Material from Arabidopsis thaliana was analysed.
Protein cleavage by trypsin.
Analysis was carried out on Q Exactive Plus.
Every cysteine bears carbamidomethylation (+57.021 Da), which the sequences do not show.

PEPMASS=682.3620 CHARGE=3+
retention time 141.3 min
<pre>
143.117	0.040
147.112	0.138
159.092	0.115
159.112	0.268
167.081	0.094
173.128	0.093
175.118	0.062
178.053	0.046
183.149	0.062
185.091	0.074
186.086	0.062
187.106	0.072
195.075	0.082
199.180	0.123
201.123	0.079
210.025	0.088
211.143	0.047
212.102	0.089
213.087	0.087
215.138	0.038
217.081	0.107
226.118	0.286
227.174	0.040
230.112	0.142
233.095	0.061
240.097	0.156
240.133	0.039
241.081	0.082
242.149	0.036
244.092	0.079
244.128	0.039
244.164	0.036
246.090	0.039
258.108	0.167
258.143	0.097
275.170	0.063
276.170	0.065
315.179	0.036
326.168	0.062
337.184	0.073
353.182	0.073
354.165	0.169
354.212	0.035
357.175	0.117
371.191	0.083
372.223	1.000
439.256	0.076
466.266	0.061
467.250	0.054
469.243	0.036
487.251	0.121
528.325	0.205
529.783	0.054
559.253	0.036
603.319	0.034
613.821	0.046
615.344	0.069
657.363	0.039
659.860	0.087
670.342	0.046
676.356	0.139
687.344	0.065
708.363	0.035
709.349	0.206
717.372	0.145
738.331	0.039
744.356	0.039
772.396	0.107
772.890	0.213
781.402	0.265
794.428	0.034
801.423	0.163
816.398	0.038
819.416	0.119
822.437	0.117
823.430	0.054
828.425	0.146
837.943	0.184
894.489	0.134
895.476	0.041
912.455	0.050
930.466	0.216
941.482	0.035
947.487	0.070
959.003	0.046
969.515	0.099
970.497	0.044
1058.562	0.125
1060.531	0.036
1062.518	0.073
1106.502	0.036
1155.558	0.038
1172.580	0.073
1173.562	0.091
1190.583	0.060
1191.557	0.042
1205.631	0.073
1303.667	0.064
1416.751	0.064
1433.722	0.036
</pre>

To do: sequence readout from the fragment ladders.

The precursor has m/z 682.3620 and charge 3+, which gives a neutral mass of 2044.064 Da.

Reading from the C-terminal end, the y series starts at water plus a proton (19.018):
y1 147.112: +128.094 = K
y2 275.170: +128.058 = Q
y3 372.223: +97.053 = P
y4 487.251: +115.028 = D
y5 615.344: +128.093 = K
y6 801.423: +186.079 = W
y7 930.466: +129.043 = E
y8 1058.562: +128.096 = K
y9 1205.631: +147.069 = F
How far from the last y ion to MH+? 839.44 = a gap of unknown composition

b-ion ladder, read starting at the N-terminus, from a single proton (1.007):
b2 258.108: +257.101 = perhaps A + W, or C(+57.02) + P, or E + Q (order unknown)
b3 371.191: +113.083 = L/I

Between the cleavages of b 371.191 and y 1205.631, by the precursor mass: 469.26 = a gap of unknown composition

Together the steps give <257.101>L<469.26>FKEWKDPQK, with each open stretch written as its mass. L = Leu or Ile.

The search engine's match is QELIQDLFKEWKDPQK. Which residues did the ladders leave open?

257.101 = QE (calculated 257.101)
469.26 = IQDL (calculated 469.254)
Whole peptide: calculated 2044.063 Da, measured 2044.064.

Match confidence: secure, 99%
Fragment matches:
  372.223 y3
  226.118 internal-PQ
  781.402 y12^2+
  930.466 y7
  772.890 y12-NH3^2+
  709.349 b6-H2O
  837.943 y13^2+
  354.165 b3-NH3
  258.108 b2
  801.423 y6
  240.097 b2-H2O
  828.425 b13-H2O^2+
  717.372 y11^2+
  230.112 a2
  676.356 prec-H2O^3+
  147.112 y1
  894.489 y14^2+
  1058.562 y8
  199.180 internal-LI-CO
  487.251 y4
  357.175 internal-IQD
  822.437 b7-H2O
  159.092 imm. W
  772.396 y12-H2O^2+
  258.143 y2-NH3
  659.860 y10^2+
  213.087 internal-DP
  371.191 b3
  241.081 b2-NH3
  244.092 internal-QD
  185.091 internal-DP-CO
  353.182 b3-H2O
  1205.631 y9
  615.344 y5
  276.170 internal-FK
  275.170 y2
  466.266 b4-H2O
  467.250 b4-NH3
  529.783 y8^2+
  912.455 y7-H2O
  613.821 b10-H2O^2+
  959.003 y15^2+
  227.174 internal-LI
  244.128 y4^2+
  559.253 internal-EWKD
  315.179 internal-WK
  242.149 internal-IQ
  469.243 y4-H2O
  708.363 y11-H2O^2+
  354.212 y3-H2O
  603.319 y9^2+